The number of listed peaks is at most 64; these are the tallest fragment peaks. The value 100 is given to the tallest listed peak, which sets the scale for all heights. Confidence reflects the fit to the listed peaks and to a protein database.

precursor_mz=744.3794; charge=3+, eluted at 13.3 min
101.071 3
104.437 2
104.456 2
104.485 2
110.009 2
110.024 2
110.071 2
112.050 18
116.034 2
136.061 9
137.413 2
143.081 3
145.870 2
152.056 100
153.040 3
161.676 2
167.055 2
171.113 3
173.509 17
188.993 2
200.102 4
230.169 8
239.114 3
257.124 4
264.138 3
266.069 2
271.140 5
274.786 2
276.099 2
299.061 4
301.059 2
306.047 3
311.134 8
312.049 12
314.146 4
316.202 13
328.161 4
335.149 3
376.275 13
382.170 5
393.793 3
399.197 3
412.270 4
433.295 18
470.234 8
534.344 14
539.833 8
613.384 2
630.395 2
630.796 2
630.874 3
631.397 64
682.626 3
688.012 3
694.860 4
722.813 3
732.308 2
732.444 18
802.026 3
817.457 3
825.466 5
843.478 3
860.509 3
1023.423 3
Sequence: AAQQAASSSGQGQQAQTPTGK(tmt) (secure, 99%)
Modifications: a TMT 6/10/11-plex tag on K21 | Molecular formula: C87[13C]4H152N29[15N]O35 | Theoretical neutral mass: 2230.1141 Da | Protein match: Casein kinase I isoform alpha (CSNK1A1, P48729) | Location: 305-325 | Taxon: Homo sapiens | Residues the ladder does not order: A6-A15
Fragment matches: {"imm Q": 101.07, "b2+": 143.08, "intact tag": 230.17, "b3+": 271.14, "int(QGQ)": 314.15, "y4++": 316.20, "int(AQQ)": 328.16, "y1+": 376.28, "b4-NH3+": 382.17, "b4+": 399.20, "y2+": 433.30, "b5+": 470.23, "y3+": 534.34, "y4-H2O+": 613.38, "y4+": 631.40, "y5+": 732.44, "y6-NH3+": 843.48, "y6+": 860.51}

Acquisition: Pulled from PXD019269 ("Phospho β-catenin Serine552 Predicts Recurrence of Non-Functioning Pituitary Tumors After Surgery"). Species sampled: Homo sapiens. Sample details: material: pituitary tumour tissue; clinical group: non-functioning pituitary tumour; extract: TiO2 phosphopeptide enrichment; tmt channels: non-invasive/non-recurrent (126), invasive (127, 129), recurrent (130); fraction: bRPLC fraction 4. The digest was prepared with trypsin. Tandem mass spectra were obtained on LTQ Orbitrap by means of HCD fragmentation.